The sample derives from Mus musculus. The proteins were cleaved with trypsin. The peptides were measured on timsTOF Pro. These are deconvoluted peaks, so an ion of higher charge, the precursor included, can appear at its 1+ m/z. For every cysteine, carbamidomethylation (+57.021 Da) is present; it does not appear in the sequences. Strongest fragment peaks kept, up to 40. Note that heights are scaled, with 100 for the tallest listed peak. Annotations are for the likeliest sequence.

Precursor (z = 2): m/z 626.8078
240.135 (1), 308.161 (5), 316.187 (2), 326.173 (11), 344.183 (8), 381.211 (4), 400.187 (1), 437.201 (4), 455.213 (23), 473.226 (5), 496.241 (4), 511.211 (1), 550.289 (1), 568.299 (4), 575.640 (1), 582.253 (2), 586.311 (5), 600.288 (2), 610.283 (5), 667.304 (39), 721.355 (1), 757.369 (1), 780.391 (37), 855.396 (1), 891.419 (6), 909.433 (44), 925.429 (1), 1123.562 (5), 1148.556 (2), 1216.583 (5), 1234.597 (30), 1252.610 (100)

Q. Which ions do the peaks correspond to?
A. 316.187 is a(2), 326.173 is b(2)-H2O, 344.183 is b(2), 381.211 is y(3), 455.213 is y(8)^2, 473.226 is b(3), 496.241 is y(4), 568.299 is b(4)-H2O, 586.311 is b(4), 610.283 is y(5), 667.304 is y(6), 757.369 is b(6), 780.391 is y(7), 891.419 is y(8)-H2O, 909.433 is y(8), 925.429 is b(8)-H2O, 1123.562 is y(9), 1252.610 is p

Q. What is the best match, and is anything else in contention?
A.
* EK[+86.0368]ELGNDAYK (90%)